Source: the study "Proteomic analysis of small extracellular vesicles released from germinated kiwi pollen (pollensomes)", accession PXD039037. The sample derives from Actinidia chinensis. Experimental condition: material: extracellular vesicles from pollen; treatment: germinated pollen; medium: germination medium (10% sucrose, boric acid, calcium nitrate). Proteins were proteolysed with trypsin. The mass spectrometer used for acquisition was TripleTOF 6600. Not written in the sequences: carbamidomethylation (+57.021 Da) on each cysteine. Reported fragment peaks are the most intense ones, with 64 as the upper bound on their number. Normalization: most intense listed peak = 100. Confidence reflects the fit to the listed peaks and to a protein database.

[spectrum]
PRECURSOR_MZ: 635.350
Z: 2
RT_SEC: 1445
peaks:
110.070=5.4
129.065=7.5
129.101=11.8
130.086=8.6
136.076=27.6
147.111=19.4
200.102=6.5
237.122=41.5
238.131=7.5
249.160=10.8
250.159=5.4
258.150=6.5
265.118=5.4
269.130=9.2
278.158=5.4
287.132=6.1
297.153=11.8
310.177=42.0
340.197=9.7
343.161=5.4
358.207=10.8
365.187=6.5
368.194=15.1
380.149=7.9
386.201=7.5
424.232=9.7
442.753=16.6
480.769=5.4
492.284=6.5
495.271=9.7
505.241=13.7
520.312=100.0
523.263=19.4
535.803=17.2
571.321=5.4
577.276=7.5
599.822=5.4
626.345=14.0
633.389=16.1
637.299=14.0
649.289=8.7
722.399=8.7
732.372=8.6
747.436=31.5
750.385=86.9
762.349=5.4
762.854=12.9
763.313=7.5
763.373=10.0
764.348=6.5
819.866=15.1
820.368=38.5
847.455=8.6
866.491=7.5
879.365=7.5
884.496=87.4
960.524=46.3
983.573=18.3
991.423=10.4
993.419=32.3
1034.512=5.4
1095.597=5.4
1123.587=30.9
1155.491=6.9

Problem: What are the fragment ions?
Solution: 147.111 [y1], 310.177 [y2], 520.312 [y4], 633.389 [y5], 747.436 [y6], 884.496 [y7], 442.753 [y7++], 983.573 [y8], 492.284 [y8++], 535.803 [y9++], 571.321 [y10++], 599.822 [y11++], 129.065 [b2], 200.102 [b3], 287.132 [b4], 386.201 [b5], 523.263 [b6], 637.299 [b7], 750.385 [b8], 847.455 [b9], 424.232 [b9++], 960.524 [b10], 480.769 [b10++], 1123.587 [b11], 129.101 [y1-H2O], 130.086 [y1-NH3], 269.130 [b4-H2O], 368.194 [b5-H2O], 732.372 [b8-H2O], 358.207 [a5], 1095.597 [a11], 626.345 [p-H2O++], 110.070 [Imm-H], 136.076 [Imm-Y]

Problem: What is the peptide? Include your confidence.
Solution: AGASVHNIPLYK (prob. 0.99)

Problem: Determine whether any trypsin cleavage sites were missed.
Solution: Zero.

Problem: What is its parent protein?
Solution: phosphopyruvate hydratase (CEY00_Acc24941, A0A2R6PX58), residues 126 to 137.

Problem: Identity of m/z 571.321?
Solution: mz=571.321; ion=y10++; description=the last 10 residues (ASVHNIPLYK), charge 2+